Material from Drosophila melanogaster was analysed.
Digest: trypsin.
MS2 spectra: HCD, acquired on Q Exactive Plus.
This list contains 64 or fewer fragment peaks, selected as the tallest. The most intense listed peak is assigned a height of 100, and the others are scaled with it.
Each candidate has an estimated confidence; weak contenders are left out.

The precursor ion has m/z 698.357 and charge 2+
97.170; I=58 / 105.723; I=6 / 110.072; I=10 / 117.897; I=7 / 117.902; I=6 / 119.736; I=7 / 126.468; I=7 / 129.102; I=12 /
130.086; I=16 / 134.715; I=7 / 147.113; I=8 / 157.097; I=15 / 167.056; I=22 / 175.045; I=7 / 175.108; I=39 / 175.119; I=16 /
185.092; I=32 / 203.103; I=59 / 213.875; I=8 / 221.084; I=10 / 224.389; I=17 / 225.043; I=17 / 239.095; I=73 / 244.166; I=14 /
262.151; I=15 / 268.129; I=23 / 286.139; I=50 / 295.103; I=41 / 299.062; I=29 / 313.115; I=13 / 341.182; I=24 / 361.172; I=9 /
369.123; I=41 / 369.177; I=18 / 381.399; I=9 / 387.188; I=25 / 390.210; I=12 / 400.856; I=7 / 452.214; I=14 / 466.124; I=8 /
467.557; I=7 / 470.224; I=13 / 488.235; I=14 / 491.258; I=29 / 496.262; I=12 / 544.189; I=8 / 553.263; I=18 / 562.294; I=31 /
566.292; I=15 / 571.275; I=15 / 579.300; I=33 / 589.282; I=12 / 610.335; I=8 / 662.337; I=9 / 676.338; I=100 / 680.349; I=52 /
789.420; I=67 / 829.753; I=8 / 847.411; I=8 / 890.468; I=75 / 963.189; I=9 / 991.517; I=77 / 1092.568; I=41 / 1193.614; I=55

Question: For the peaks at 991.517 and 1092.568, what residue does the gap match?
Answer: Delta = 101.051; match: threonine (T) (residue mass 101.048).

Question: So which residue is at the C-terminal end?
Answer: That is arginine (R).

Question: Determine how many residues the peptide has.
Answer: It contains 13 residues.

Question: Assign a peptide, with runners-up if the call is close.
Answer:
  TTTTTTINATQSR, 0.99

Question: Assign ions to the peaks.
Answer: 175.108 a_2, 175.119 y_1, 185.092 b_2-H2O, 203.103 b_2, 262.151 y_2, 286.139 b_3-H2O, 387.188 b_4-H2O, 390.210 y_3, 488.235 b_5-H2O, 491.258 y_4, 496.262 y_9²⁺, 562.294 y_5, 589.282 b_6-H2O, 676.338 y_6, 789.420 y_7, 890.468 y_8, 991.517 y_9, 1092.568 y_10, 1193.614 y_11

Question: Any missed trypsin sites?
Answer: None present.

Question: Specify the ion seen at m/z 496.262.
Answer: The identity of the m/z 496.262 peak is y_9²⁺: the last 9 residues (TTINATQSR), charge 2+.

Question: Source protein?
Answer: ATR-interacting protein mus304 (mus304, Q9VVN4), residues 160 to 172.